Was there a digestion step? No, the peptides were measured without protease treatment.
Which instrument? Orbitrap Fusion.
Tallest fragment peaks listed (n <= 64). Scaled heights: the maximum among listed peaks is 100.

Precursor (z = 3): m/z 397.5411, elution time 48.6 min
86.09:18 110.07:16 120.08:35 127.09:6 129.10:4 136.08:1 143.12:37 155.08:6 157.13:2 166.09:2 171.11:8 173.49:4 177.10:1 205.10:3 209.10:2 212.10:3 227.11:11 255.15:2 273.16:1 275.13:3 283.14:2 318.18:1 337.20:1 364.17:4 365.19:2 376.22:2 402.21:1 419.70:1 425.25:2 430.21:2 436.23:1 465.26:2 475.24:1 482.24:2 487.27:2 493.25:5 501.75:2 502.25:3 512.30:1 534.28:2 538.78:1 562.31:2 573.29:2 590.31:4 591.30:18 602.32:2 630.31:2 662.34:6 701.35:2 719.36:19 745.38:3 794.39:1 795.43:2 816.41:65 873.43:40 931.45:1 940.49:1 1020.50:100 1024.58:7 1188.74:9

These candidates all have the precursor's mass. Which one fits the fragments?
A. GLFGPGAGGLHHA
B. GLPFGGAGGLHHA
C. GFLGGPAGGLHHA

(A)
Matches (b and y ions) = 11 for A, 8 for B and 9 for C.

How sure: firm, 99%
Ions assigned: 86.09 [imm. L/I], 110.07 [imm. H], 120.08 [imm. F], 127.09 [int(GP-CO)], 143.12 [a2], 155.08 [int(GP)], 171.11 [b2], 177.10 [int(FG-CO)], 205.10 [int(FG)], 209.10 [y2-H2O], 212.10 [int(GPG)], 227.11 [y2], 275.13 [int(HH)], 283.14 [int(GPGA)], 318.18 [b3], 364.17 [y3], 365.19 [int(GGLH)], 534.28 [y5], 591.30 [y6], 662.34 [y7], 719.36 [y8], 816.41 [y9], 873.43 [y10], 1020.50 [y11]